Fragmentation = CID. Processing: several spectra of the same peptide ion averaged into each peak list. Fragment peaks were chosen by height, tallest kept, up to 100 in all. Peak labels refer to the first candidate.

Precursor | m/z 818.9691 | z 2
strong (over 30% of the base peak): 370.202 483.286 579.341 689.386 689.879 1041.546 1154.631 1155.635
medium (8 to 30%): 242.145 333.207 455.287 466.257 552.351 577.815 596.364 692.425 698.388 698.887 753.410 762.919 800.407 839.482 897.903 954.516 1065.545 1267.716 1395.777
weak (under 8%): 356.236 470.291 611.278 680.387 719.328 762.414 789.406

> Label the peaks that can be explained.
ion	m/z
y3	333.207
y5	579.341
y6	692.425
y7	839.482
y8	954.516
y9	1041.546
y10	1154.631
y10^2	577.815
y11	1267.716
y12	1395.777
y12^2	698.388
y13^2	762.414
b2	242.145
b3	370.202
b4	483.286
b5	596.364
y12-18^2	689.386
y12-17^2	689.879
y13-18^2	753.410
b4-17	466.257
a4	455.287
y12^2 13C	698.887
y13^2 13C	762.919
y10 13C	1155.635

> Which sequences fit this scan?
LQQILSDFLFVSVK (confidence 99%)

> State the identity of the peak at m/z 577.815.
Ion y10^2 is the peak at m/z 577.815: the last 10 residues (LSDFLFVSVK), charge 2+.

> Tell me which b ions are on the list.
b2, b3, b4 and b5.